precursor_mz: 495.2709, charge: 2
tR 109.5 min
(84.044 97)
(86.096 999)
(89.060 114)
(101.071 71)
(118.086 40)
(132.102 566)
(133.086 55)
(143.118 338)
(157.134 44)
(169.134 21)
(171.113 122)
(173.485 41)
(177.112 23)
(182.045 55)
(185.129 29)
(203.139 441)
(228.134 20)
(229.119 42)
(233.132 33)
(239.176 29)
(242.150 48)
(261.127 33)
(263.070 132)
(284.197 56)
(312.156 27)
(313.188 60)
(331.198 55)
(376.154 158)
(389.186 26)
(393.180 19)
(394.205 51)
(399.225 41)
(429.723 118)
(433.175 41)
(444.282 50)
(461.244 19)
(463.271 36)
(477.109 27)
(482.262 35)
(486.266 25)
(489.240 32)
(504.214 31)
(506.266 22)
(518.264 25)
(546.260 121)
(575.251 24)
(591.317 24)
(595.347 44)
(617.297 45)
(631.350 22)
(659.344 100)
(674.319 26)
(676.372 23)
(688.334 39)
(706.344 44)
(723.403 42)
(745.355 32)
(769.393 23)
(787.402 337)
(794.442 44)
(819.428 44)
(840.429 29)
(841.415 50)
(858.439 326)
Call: GLLDM[+15.9949]LQAL
Estimated confidence: secure
Molecular formula: C43H76N10O14S
Mass error: +0.9 ppm
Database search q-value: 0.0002
Protein's organism: Homo sapiens
Stretches of unproven order: G1-L2
Peak labels: Imm-Q-NH3 at 84.044, Imm-L/I at 86.096, Imm-Q at 101.071, y1 at 132.102, a2 at 143.118, b2 at 171.113, y2-H2O at 185.129, y2 at 203.139, int. LD at 229.119, int. M[+15.9949]L-CO at 233.132, int. LQ at 242.150, int. M[+15.9949]L at 261.127, int. DM[+15.9949] at 263.070, b3 at 284.197, y3-H2O at 313.188, y3 at 331.198, int. LDM[+15.9949] at 376.154, int. M[+15.9949]LQ at 389.186, b4 at 399.225, y4 at 444.282, precursor-CH4SO++ at 463.271, b5-CH4SO at 482.262, precursor-H2O++ at 486.266, int. LLDM[+15.9949] at 489.240, int. DM[+15.9949]LQ at 504.214, a5 at 518.264, b5 at 546.260, y5 at 591.317, b6-CH4SO at 595.347, a6 at 631.350, b6 at 659.344, y6-H2O at 688.334, y6 at 706.344, b7-CH4SO at 723.403, b7-H2O at 769.393, b7 at 787.402, b8-CH4SO at 794.442, y7 at 819.428, b8-H2O at 840.429, b8-NH3 at 841.415, b8 at 858.439

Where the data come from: Sample source (organism): Homo sapiens. Enzyme field: none; sample not digested. The instrument in this experiment was Orbitrap Fusion; ions were fragmented by HCD.